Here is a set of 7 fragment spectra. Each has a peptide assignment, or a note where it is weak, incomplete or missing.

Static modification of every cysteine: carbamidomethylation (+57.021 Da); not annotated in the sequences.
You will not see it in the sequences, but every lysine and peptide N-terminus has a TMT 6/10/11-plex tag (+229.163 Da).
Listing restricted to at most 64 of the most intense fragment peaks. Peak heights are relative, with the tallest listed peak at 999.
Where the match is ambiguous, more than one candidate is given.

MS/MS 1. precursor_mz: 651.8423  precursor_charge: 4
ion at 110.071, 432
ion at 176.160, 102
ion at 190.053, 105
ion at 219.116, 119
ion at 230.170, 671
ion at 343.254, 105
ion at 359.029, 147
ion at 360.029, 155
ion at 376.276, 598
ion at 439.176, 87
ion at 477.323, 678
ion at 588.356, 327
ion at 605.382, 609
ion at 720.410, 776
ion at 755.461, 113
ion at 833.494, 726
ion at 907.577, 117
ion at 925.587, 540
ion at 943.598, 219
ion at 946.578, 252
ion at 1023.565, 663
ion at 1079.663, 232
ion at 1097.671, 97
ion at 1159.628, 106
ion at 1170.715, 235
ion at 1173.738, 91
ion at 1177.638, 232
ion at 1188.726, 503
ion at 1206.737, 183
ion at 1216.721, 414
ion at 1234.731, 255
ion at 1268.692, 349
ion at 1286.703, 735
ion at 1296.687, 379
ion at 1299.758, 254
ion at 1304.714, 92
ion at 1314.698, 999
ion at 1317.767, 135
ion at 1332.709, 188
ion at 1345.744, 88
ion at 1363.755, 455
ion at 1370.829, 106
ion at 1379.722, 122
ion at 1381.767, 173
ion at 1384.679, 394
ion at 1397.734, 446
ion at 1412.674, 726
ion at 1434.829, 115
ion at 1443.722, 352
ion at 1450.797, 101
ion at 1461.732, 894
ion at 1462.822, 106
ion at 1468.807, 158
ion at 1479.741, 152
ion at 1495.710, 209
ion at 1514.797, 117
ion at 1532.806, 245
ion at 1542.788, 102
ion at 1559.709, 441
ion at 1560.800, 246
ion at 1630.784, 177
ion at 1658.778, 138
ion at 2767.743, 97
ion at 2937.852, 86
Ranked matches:
#1 IS[Phospho]SKS[Phospho]PGHM[Oxidation]VILDQTK (prob. 50%)
#2 ISS[Phospho]KS[Phospho]PGHM[Oxidation]VILDQTK (prob. 35%)
#3 IS[Phospho]S[Phospho]KSPGHM[Oxidation]VILDQTK (prob. 15%)
The site of the modification is ambiguous.
Fragment assignments, taking the likeliest candidate:
376.276	y1
477.323	y2
605.382	y3
720.410	y4
833.494	y5
946.578	y6
343.254	b1
1412.674	b8
1559.709	b9
1658.778	b10
588.356	y3-NH3
1023.565	b5-H3PO4
1177.638	b7-H3PO4
1314.698	b8-H3PO4
1461.732	b9-H3PO4
1495.710	b9-CH4SO
1560.800	b10-H3PO4
1384.679	a8
1630.784	a10
439.176	int PGHM[Oxidation]
110.071	imm. H
230.170	tag ion

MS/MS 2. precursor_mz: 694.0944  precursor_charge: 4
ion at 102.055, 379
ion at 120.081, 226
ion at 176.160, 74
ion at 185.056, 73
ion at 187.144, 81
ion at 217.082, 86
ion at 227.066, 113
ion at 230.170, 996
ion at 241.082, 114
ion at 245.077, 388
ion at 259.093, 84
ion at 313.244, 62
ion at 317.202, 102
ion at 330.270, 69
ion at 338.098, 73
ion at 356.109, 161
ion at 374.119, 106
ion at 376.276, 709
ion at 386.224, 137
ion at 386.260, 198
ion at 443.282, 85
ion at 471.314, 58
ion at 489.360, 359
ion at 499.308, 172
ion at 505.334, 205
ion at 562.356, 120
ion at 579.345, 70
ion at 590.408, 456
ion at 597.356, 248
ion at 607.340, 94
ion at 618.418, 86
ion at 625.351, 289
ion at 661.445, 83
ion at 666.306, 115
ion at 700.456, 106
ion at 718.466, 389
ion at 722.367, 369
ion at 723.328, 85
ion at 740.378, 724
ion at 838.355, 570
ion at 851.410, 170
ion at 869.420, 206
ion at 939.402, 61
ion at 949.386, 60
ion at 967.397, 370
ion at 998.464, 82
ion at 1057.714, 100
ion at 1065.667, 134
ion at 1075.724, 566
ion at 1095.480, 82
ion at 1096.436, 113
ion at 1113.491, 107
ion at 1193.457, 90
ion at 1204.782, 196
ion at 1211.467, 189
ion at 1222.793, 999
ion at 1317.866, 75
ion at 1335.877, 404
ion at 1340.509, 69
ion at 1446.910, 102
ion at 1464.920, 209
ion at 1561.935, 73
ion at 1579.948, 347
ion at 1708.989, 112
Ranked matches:
#1 SS[Phospho]LS[Phospho]GDEEDELFKGATLK (prob. 85%)
#2 S[Phospho]SLS[Phospho]GDEEDELFKGATLK (prob. 15%)
The site of the modification is ambiguous.
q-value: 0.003
Fragment assignments, taking the likeliest candidate:
376.276	y1
489.360	y2
590.408	y3
661.445	y4
718.466	y5
1075.724	y6
1222.793	y7
1335.877	y8
1464.920	y9
1579.948	y10
1708.989	y11
317.202	b1
700.456	y5-H2O
1057.714	y6-H2O
1204.782	y7-H2O
1317.866	y8-H2O
1446.910	y9-H2O
1561.935	y10-H2O
386.224	b2-H3PO4
499.308	b3-H3PO4
666.306	b4-H3PO4
723.328	b5-H3PO4
838.355	b6-H3PO4
967.397	b7-H3PO4
1096.436	b8-H3PO4
1211.467	b9-H3PO4
1340.509	b10-H3PO4
217.082	int DE-CO
227.066	int DE-H2O
241.082	int EE-H2O
245.077	int DE
259.093	int EE
356.109	int DEE-H2O
374.119	int DEE
505.334	int FK
562.356	int FKG
618.418	int LFK
102.055	imm. E
120.081	imm. F
230.170	tag ion

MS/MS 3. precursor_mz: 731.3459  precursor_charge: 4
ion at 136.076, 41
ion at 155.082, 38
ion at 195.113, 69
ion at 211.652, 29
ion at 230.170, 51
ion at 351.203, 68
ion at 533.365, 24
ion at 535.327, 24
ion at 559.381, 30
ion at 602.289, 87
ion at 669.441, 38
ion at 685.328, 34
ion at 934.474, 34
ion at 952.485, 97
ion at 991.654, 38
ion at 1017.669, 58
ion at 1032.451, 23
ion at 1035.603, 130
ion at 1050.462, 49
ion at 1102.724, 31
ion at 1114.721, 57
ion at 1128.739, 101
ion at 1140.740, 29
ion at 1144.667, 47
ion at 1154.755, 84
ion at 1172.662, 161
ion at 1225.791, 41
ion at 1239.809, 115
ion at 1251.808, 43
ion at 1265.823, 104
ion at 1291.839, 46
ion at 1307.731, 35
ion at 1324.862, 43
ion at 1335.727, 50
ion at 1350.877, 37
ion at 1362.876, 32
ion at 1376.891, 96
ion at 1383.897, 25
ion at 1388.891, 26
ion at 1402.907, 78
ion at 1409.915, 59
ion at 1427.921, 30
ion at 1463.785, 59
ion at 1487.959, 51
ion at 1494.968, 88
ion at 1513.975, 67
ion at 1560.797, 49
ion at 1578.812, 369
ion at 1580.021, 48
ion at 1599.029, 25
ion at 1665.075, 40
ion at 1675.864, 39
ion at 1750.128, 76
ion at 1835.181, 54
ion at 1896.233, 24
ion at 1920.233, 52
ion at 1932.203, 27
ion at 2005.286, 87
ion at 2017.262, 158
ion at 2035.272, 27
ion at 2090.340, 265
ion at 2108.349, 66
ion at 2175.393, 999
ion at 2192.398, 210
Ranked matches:
#1 WFKDHYQDPVPGIT[Phospho]PS[Phospho]SSSR (prob. 25%)
#2 WFKDHYQDPVPGIT[Phospho]PSSS[Phospho]SR (prob. 25%)
#3 WFKDHYQDPVPGIT[Phospho]PSS[Phospho]SSR (prob. 20%)
#4 WFKDHYQDPVPGIT[Phospho]PSSSS[Phospho]R (prob. 15%)
The site of the modification is ambiguous.
Fragment assignments, taking the likeliest candidate:
1035.603	b4
1172.662	b5
1335.727	b6
1463.785	b7
1578.812	b8
1675.864	b9
602.289	y6-H3PO4
1050.462	y10-H3PO4
1560.797	b8-H2O
535.327	a2
1144.667	a5
1307.731	a6
351.203	int PVPG
136.076	imm. Y
230.170	tag ion

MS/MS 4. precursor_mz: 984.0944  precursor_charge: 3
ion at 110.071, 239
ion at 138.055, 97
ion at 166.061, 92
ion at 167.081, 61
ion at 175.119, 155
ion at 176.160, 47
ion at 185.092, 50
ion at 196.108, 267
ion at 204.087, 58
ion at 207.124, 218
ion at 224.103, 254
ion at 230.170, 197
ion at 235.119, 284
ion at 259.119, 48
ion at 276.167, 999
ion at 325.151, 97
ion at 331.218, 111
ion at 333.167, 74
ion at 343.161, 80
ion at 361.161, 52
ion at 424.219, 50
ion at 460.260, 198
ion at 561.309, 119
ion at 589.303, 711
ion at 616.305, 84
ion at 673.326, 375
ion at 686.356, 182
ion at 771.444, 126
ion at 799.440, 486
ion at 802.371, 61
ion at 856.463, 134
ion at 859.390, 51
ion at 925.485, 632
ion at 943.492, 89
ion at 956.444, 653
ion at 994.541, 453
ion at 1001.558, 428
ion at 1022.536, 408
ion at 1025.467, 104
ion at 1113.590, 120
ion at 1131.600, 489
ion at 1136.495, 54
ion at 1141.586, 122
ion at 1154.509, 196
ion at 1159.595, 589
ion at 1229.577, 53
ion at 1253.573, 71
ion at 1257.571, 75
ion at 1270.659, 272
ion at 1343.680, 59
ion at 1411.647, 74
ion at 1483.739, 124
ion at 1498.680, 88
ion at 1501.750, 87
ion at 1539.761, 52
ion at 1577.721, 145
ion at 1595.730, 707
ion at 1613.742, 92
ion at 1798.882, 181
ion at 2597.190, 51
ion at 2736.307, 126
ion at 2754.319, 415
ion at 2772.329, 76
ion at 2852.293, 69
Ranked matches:
#1 TEEPLGS[Phospho]PHPSGTVES[Phospho]PGEGPQDTR (prob. 99%)
Fragment assignments:
175.119	y1
276.167	y2
616.305	y5
673.326	y6
802.371	y7
859.390	y8
956.444	y9
331.218	b1
460.260	b2
589.303	b3
686.356	b4
799.440	b5
856.463	b6
1257.571	b9
1498.680	b12
1025.467	y10-H3PO4
1154.509	y11-H3PO4
1253.573	y12-H3PO4
1411.647	y14-H3PO4
1595.730	y16-H3PO4
925.485	b7-H3PO4
1022.536	b8-H3PO4
1159.595	b9-H3PO4
1343.680	b11-H3PO4
1501.750	b13-H3PO4
561.309	a3
771.444	a5
1229.577	a9
167.081	int PS-H2O
185.092	int PS
207.124	int PH-CO
235.119	int PH
343.161	int PSGT
110.071	imm. H
230.170	tag ion

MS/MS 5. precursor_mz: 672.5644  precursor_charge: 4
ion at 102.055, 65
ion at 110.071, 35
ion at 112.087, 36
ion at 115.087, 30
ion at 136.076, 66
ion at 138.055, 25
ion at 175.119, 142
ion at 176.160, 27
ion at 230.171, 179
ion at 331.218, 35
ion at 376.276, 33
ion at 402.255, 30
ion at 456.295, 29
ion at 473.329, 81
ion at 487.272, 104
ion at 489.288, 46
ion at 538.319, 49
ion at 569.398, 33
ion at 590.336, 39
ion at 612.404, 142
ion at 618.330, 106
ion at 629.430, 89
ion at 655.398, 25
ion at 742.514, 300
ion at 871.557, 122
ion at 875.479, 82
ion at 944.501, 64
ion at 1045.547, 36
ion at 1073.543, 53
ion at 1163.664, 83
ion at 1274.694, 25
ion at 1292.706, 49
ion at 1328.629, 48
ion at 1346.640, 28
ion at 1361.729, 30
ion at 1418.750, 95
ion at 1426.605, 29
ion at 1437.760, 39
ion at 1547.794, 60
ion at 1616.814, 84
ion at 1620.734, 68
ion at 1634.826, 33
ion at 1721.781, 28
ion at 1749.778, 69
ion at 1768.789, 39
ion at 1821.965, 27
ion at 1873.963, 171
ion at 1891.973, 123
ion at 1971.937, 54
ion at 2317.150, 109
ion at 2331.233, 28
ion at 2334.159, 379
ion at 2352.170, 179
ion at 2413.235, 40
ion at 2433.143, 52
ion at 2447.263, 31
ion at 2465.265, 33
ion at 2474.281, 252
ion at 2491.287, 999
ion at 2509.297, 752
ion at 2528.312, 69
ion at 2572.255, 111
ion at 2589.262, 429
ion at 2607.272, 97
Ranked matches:
#1 TASETRS[Phospho]EGS[Phospho]EYEEIPKR (prob. 80%)
#2 TASET[Phospho]RSEGS[Phospho]EYEEIPKR (prob. 20%)
The site of the modification is ambiguous.
Fragment assignments, taking the likeliest candidate:
175.119	y1
629.430	y3
742.514	y4
871.557	y5
1163.664	y7
1292.706	y8
331.218	b1
402.255	b2
489.288	b3
618.330	b4
875.479	b6
612.404	y3-NH3
1274.694	y8-H2O
1361.729	y9-H3PO4
1418.750	y10-H3PO4
1547.794	y11-H3PO4
1971.937	y14-H3PO4
944.501	b7-H3PO4
1073.543	b8-H3PO4
1426.605	b11-H3PO4
590.336	a4
102.055	imm. E
112.087	imm. R-NH3
136.076	imm. Y
230.171	tag ion

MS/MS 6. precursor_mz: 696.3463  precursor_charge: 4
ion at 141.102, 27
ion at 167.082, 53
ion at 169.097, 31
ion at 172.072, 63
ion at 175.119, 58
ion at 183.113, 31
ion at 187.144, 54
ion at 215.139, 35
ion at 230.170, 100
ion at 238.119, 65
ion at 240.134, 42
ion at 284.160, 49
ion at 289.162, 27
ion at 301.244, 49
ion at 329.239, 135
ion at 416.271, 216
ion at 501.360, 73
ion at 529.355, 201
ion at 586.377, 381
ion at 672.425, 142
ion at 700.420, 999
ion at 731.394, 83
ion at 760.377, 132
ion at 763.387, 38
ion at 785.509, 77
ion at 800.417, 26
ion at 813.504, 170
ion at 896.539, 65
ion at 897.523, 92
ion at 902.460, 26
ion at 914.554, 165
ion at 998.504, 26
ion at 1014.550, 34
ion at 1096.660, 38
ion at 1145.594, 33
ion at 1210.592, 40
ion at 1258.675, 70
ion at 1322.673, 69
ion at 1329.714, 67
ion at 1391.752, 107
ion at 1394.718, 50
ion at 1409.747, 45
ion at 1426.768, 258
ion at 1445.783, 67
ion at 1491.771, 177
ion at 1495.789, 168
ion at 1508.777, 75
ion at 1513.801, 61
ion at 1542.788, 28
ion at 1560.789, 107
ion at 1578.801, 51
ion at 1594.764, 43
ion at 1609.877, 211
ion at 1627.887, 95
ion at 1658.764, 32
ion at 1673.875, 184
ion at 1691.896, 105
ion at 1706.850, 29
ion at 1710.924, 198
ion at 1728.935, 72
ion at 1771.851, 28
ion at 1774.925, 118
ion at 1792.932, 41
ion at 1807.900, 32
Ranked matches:
#1 VSIGNITLS[Phospho]PAISRHS[Phospho]PVQM[Oxidation]NR (prob. 80%)
#2 VSIGNITLS[Phospho]PAIS[Phospho]RHSPVQM[Oxidation]NR (prob. 15%)
The site of the modification is ambiguous.
Fragment assignments, taking the likeliest candidate:
175.119	y1
289.162	y2
760.377	y6
329.239	b1
416.271	b2
529.355	b3
586.377	b4
700.420	b5
813.504	b6
914.554	b7
1322.673	y11-H3PO4
896.539	b7-H2O
897.523	b7-NH3
1096.660	b9-H3PO4
301.244	a1
501.360	a3
672.425	a5
785.509	a6
141.102	int PA-CO
169.097	int PA
172.072	int GN
187.144	int IT-CO
215.139	int IT
230.170	tag ion

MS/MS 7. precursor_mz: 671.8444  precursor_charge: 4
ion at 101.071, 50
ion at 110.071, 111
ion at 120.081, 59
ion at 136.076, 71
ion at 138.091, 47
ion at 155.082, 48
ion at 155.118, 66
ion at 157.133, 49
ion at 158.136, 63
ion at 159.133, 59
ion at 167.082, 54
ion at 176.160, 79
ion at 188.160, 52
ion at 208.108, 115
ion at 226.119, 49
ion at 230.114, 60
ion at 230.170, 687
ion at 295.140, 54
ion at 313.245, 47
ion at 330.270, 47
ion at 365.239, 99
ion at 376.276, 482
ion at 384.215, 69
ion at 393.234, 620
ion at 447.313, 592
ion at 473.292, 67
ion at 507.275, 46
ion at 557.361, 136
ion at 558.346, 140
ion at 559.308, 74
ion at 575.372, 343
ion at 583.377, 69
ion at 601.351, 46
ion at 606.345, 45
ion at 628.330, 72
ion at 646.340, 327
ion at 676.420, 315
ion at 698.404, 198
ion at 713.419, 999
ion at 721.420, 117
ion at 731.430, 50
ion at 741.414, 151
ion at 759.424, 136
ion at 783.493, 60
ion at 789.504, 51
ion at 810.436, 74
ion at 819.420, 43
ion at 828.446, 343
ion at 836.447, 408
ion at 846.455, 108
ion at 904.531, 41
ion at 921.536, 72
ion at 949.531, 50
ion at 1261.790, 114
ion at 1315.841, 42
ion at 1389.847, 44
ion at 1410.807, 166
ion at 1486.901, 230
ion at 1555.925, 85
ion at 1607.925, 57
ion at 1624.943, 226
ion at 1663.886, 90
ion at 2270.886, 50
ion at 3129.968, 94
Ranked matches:
#1 YPS[Phospho]SISSS[Phospho]PQKDLTQAK (prob. 45%)
#2 YPSS[Phospho]ISSS[Phospho]PQKDLTQAK (prob. 35%)
#3 YPSSIS[Phospho]SS[Phospho]PQKDLTQAK (prob. 5%)
#4 YPSSISS[Phospho]S[Phospho]PQKDLTQAK (prob. 5%)
The site of the modification is ambiguous.
Fragment assignments, taking the likeliest candidate:
376.276	y1
447.313	y2
575.372	y3
676.420	y4
789.504	y5
904.531	y6
1261.790	y7
1389.847	y8
1486.901	y9
393.234	b1
557.361	y3-H2O
558.346	y3-NH3
1555.925	y10-H3PO4
559.308	b3-H3PO4
646.340	b4-H3PO4
759.424	b5-H3PO4
846.455	b6-H3PO4
365.239	a1
226.119	int PQ
230.114	int TQ
473.292	int KD
583.377	int PQK
601.351	int QKD
698.404	int PQKD
101.071	imm. Q
136.076	imm. Y
230.170	tag ion

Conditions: The material is from Homo sapiens. The protease used was trypsin. Instrument of acquisition: Q Exactive HF-X. Fragment m/z values are singly charged equivalents where a charge could be assigned, and as recorded otherwise.